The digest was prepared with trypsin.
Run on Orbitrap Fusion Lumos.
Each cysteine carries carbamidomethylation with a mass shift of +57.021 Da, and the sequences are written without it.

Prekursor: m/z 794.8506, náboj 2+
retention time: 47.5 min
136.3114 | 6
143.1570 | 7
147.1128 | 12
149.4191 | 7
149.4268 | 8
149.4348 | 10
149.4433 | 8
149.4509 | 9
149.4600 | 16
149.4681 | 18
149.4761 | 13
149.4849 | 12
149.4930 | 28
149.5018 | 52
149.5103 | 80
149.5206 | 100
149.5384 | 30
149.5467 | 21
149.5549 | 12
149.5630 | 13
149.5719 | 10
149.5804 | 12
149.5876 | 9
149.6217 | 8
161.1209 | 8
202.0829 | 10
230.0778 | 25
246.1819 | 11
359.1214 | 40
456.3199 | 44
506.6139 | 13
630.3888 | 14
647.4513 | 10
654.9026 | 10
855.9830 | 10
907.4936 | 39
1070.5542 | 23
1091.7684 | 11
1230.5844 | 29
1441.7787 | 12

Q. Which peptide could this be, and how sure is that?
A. NDECYNYSSPLVK
Confidence: confident, 99%

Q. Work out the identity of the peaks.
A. 147.11 = y(1) | 202.08 = a(2) | 230.08 = b(2) | 246.18 = y(2) | 359.12 = b(3) | 456.32 = y(4) | 630.39 = y(6) | 907.49 = y(8) | 1070.55 = y(9) | 1230.58 = y(10)

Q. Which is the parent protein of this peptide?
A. Serine repeat antigen 2 (PBANKA_0305000, A0A509AHK5), residues 417 to 429.

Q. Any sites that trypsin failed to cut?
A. No missed cleavages.